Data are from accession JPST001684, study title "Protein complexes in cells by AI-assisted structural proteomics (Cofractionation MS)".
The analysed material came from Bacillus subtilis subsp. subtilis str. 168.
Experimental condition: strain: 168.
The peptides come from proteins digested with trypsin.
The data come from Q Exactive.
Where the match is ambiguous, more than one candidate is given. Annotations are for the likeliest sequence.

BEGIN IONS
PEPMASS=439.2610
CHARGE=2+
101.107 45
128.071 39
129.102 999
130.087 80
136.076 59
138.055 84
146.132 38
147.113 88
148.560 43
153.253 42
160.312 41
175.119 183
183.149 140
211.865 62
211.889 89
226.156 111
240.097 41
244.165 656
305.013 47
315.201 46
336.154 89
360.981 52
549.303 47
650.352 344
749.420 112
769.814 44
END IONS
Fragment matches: 147.11 y1; 244.17 y2; 315.20 y3; 549.30 y5; 650.35 y6; 749.42 y7; 129.10 y1-H2O; 130.09 y1-NH3; 226.16 y2-H2O; 101.11 a1; 336.15 int TAY; 136.08 immonium Y
Likeliest peptide: KVTAYAPK
Match probability: 99%
Modified residues: none
Calculated monoisotopic mass: 876.5069 Da
Error: +0.6 ppm
Backbone bonds with an ion: 6 of 7
Protein: Uncharacterized protein YqeH (yqeH, P54453)
Position in protein: 348-355